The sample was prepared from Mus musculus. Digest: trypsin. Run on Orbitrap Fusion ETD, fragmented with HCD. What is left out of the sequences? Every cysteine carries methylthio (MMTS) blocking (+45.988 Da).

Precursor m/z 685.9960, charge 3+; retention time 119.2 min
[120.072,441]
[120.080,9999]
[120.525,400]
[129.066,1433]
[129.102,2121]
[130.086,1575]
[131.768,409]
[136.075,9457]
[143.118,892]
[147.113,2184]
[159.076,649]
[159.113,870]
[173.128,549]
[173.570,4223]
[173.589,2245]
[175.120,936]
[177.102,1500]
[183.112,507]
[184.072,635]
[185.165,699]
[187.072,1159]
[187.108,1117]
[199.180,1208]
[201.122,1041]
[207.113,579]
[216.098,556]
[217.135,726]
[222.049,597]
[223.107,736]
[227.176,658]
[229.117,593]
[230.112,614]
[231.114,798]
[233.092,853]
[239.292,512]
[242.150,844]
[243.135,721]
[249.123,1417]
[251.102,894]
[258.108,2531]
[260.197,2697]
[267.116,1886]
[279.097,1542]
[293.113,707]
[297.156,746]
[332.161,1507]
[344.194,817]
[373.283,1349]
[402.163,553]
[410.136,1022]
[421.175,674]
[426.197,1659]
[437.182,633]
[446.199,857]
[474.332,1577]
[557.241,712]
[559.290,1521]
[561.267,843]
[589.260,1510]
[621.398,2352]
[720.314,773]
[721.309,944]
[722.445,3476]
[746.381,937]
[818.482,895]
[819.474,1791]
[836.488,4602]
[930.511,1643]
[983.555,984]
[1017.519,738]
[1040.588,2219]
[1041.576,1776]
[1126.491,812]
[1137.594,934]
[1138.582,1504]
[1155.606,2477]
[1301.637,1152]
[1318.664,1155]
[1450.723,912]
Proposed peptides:
#1 AGEYSVMYDGFNTFTILK (0.99)
Monoisotopic mass: 2054.9659 Da
Mass error: +0.1 ppm
Intensity explained: 64%
Cleavages seen: 14 of 17
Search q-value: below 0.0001
Neutral mass: 2054.966 Da
Residues whose order the peaks leave open: A1-G2, S5-M7
Fragment matches:
Imm-F	120.080
b2	129.066
y1-18	129.102
y1-17	130.086
Imm-Y	136.075
y1	147.113
int. GE-28	159.076
int. SV-28	159.113
int. GE	187.072
int. SV	187.108
int. IL-28	199.180
int. NT	216.098
int. YS-28	223.107
int. IL	227.176
a3	230.112
int. TF-18	231.114
int. YS-18	233.092
int. TF	249.123
int. YS	251.102
b3	258.108
y2	260.197
int. YD	279.097
int. EY	293.113
y3	373.283
int. MYD	410.136
b4	421.175
y4	474.332
b6-18	589.260
y5	621.398
y6	722.445
y7-18	818.482
y7	836.488
y8	983.555
y9	1040.588
y10-18	1137.594
y10-17	1138.582
y10	1155.606
y11-17	1301.637
y11	1318.664